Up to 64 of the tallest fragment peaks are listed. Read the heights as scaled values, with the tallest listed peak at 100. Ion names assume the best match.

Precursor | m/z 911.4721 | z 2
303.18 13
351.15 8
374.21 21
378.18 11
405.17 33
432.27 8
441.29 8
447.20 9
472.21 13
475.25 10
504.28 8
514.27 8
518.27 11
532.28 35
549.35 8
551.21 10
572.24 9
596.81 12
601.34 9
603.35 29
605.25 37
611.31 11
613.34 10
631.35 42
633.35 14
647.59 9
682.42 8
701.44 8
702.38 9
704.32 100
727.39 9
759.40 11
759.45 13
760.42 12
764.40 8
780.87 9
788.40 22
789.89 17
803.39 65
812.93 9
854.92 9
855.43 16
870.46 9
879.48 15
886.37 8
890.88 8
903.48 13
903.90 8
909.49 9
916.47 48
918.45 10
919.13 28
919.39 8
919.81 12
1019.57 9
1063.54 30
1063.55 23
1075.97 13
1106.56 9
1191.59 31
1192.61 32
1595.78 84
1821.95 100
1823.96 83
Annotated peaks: y(6)+ = 704.32 | y(14)+ = 1595.78 | y(7)+ = 803.39 | y(8)+ = 916.47 | b(6)+ = 631.35 | y(5)+ = 605.25 | b(5)+ = 532.28 | y(10)+ = 1191.59 | y(9)+ = 1063.54 | a(6)+ = 603.35 | b(3)+ = 374.21 | y(14)-NH3++ = 789.89 | y(15)++ M+1 = 855.43 | y(4)-H2O+ = 472.21 | b(7)+ = 759.40 | b(4)+ = 475.25 | b(6)-H2O+ = 613.34 | y(15)++ = 854.92 | b(9)+ = 1019.57 | b(5)-H2O+ = 514.27
Assignment: LLM[Oxidation]TGVQFLVVDEADR
Confidence in the match: 99%
Lower-ranked matches: nothing close
Mods: oxidation on M3; Molecular formula: C80H132N20O26S; Theoretical neutral mass: 1820.9342 Da; Precursor mass error: -2.5 ppm; Explained intensity: 48%; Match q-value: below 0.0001

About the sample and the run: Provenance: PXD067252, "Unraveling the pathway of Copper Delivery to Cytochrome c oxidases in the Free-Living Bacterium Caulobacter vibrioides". The sample under study is from Caulobacter vibrioides NA1000. Recorded for this sample: strain: NA1000; material: whole cells. Proteolytic enzyme: trypsin. Instrument for these spectra: timsTOF Pro.